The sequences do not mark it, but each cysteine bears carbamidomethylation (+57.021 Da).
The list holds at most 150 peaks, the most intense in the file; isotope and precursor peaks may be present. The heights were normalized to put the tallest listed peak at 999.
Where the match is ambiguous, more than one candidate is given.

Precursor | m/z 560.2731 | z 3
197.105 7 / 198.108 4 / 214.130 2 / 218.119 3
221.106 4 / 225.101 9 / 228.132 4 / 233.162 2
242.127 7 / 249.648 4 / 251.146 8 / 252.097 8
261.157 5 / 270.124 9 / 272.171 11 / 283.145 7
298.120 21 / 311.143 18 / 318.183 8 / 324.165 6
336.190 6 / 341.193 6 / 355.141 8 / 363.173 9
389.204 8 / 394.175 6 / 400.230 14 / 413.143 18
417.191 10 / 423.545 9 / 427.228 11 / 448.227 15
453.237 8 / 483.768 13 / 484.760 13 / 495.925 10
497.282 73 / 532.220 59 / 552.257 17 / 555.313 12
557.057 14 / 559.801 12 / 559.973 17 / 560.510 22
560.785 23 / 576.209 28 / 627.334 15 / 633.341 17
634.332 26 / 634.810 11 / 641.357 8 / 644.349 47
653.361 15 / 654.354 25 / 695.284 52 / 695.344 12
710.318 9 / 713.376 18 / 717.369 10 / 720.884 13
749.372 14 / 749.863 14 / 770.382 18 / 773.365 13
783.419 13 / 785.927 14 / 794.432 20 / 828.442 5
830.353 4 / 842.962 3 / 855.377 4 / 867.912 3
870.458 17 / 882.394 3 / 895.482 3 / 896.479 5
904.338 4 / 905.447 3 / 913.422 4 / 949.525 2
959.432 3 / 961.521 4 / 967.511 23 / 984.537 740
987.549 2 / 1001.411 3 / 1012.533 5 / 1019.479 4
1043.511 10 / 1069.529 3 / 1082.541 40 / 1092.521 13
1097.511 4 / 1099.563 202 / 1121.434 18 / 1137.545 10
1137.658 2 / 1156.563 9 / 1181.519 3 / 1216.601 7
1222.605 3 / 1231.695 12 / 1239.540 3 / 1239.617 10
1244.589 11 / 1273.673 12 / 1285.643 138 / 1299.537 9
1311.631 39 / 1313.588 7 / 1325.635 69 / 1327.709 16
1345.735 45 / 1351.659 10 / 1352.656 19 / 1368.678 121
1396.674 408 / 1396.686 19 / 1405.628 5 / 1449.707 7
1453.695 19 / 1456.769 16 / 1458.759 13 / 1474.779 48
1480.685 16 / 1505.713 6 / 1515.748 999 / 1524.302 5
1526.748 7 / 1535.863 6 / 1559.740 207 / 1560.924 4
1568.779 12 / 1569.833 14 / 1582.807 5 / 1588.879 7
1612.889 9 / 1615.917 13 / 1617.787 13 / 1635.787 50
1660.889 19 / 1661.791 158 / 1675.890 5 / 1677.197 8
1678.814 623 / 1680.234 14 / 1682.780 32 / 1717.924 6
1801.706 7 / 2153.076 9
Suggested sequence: YFT(-h2o)WDPSRFPQPR
P(correct): 90%
PTMs: dehydration on T3
Formula: C81H107N21O19
Precursor error: -4.6 ppm
Share of listed intensity explained: 61%
Cleavages seen: 9 of 12
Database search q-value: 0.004
Species: Homo sapiens
Stretches of unproven order: P6-R8, P12-R13
What each peak is:
* 272.171 = y2
* 400.230 = y3
* 497.282 = y4
* 644.349 = y5
* 984.537 = y8
* 1099.563 = y9
* 1285.643 = y10
* 1368.678 = y11
* 1515.748 = y12
* 394.175 = b3
* 695.284 = b5
* 783.419 = y6-NH3
* 870.458 = y7-NH3
* 967.511 = y8-NH3
* 483.768 = y8-H2O++
* 1082.541 = y9-NH3
* 634.810 = y10-NH3++
* 1351.659 = y11-NH3
* 749.372 = y12-H2O++
* 749.863 = y12-NH3++
* 283.145 = a2
* 1678.814 = parent
* 242.127 = int. T(-h2o)W-CO
* 270.124 = int. T(-h2o)W
* 341.193 = int. PSR
* 417.191 = int. FT(-h2o)W
* 532.220 = int. FT(-h2o)WD
* 713.376 = int. PSRFPQ

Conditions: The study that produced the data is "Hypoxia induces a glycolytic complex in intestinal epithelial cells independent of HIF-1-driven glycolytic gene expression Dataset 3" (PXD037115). The sample was taken from Homo sapiens. The study asks how hypoxia promotes glycolysis beyond HIF-1-driven transcription of glycolytic enzymes. Rate-limiting glycolytic enzymes were immunoprecipitated from Caco-2 intestinal epithelial cells kept in normoxia or hypoxia (1% O2), and their interactomes were analysed by mass spectrometry. Peptides were produced with trypsin as the protease. Run on Q Exactive. Note that fragments of known charge are reported as if singly charged.